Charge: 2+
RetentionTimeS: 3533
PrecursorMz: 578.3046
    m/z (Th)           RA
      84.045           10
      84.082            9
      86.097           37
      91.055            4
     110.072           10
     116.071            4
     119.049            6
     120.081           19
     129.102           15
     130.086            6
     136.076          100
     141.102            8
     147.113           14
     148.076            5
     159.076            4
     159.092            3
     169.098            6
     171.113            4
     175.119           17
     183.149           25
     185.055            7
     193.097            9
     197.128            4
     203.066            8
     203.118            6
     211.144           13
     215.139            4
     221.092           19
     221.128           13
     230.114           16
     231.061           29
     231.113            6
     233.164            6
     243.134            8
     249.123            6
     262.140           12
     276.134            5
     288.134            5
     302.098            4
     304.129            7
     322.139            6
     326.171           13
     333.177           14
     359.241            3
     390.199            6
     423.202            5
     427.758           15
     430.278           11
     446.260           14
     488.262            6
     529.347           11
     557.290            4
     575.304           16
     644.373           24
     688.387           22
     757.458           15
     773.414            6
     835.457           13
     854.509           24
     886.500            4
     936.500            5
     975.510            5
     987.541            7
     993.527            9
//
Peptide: DDAPLDVAALR
Estimated confidence: high, 99%
Monoisotopic mass: 1154.5932 Da; Precursor mass error: +1.3 ppm; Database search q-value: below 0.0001; Neutral mass: 1154.595 Da
Annotation: 86.10 = L/I immonium, 175.12 = y1, 203.07 = a2, 231.06 = b2, 302.10 = b3, 326.17 = internal-PLD, 359.24 = y3, 427.76 = y8++, 430.28 = y4, 529.35 = y5, 644.37 = y6, 757.46 = y7, 854.51 = y8

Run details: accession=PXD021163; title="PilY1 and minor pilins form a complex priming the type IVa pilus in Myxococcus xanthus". Species of origin: Myxococcus xanthus DK 1622. Recorded for this sample: strain: DK1622 derivative. Protein cleavage by trypsin. Instrument: Q Exactive.